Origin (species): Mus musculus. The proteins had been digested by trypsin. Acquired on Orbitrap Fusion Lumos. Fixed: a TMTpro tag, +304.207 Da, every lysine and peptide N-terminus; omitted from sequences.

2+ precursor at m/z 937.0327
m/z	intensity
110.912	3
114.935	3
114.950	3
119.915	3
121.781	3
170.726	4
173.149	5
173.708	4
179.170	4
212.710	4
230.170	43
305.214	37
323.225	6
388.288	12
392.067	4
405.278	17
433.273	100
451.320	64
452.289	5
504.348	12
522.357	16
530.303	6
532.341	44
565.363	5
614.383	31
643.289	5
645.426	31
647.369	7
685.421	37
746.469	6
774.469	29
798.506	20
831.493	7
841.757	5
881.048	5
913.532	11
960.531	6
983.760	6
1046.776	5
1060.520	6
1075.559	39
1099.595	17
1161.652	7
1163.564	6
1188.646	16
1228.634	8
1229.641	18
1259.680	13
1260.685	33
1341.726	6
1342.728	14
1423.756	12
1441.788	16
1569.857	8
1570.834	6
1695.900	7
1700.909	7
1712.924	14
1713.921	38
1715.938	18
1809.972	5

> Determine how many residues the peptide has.
11 residues.

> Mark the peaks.
305.21 intact tag | 405.28 a1 | 433.27 b1 | 451.32 y1 | 504.35 a2 | 532.34 b2 | 614.38 y2 | 645.43 b3 | 685.42 y3 | 746.47 a4 | 774.47 b4 | 798.51 y4 | 831.49 b5 | 913.53 y5 | 960.53 b6 | 1075.56 b7 | 1099.60 y7 | 1188.65 b8 | 1228.63 y8 | 1259.68 b9 | 1341.73 y9 | 1423.76 y10-17

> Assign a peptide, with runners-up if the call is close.
QVLEGEDIAYK
Posterior probability: 0.99